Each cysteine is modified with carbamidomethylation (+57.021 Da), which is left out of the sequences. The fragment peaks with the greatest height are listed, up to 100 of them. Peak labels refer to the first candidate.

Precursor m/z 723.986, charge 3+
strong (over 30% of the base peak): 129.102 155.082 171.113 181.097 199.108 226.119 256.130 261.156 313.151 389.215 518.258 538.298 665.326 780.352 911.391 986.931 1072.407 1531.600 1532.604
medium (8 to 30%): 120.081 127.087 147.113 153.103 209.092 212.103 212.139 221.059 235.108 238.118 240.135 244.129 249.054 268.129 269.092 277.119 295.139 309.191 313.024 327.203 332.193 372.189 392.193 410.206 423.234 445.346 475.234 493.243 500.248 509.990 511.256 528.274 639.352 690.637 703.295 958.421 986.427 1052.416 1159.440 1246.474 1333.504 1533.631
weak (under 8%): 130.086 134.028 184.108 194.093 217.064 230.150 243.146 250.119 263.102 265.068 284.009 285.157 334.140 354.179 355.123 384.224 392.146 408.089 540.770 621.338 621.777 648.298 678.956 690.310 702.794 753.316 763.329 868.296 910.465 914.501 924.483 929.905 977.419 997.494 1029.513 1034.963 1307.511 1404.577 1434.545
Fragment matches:
y1 +K: 147.113
y2 +N: 261.156
y3 +A: 332.193
y4 +G: 389.215
y5 +E: 518.258
y6 +F: 665.326
y7 +D: 780.352
y8 +M: 911.391
b2 +TP: 199.108
b3 +G: 256.130
b4 +G: 313.151
b5 +P: 410.206
b6 +T: 511.256
b7 +K: 639.352
b10 +PTS: 924.483
y1-H2O: 129.102
y1-NH3: 130.086
y2-H2O: 243.146
y2-NH3: 244.129
y4-NH3: 372.189
y5-H2O: 500.248
y6-NH3: 648.298
y7-NH3: 763.329
y19-NH3++: 977.419
b2-H2O: 181.097
b3-H2O: 238.118
b4-H2O: 295.139
b5-H2O: 392.193
b6-H2O: 493.243
b7-H2O: 621.338
b12-H2O++: 540.770
a2: 171.113
a4: 285.157
internal-PG-CO: 127.087
internal-PG: 155.082
internal-PGG: 212.103
internal-TK-H2O: 212.139
internal-TK: 230.150
internal-DF-CO: 235.108
internal-DF: 263.102
internal-FE: 277.119
internal-PTK-H2O: 309.191
internal-PTK: 327.203
internal-FEG: 334.140
internal-GPTK: 384.224
internal-DFE: 392.146
internal-PGGPTK: 538.298
imm F: 120.081
Likeliest peptide: TPGGPTKPTSSSCMDFEGANK picked at isotope +1 - highly likely
PTMs: only the fixed ones
Calculated monoisotopic mass: 2167.9514 Da
Explained intensity: 67%
Backbone bonds with an ion: 15 of 20
Organism: Homo sapiens
Neutral mass: 2168.936 Da (M+1 peak)
Residues the ladder does not order: T1-P2, P8-S10, S11-C13

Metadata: The material is from Homo sapiens. Cleaved with trypsin. Fragmentation | HCD.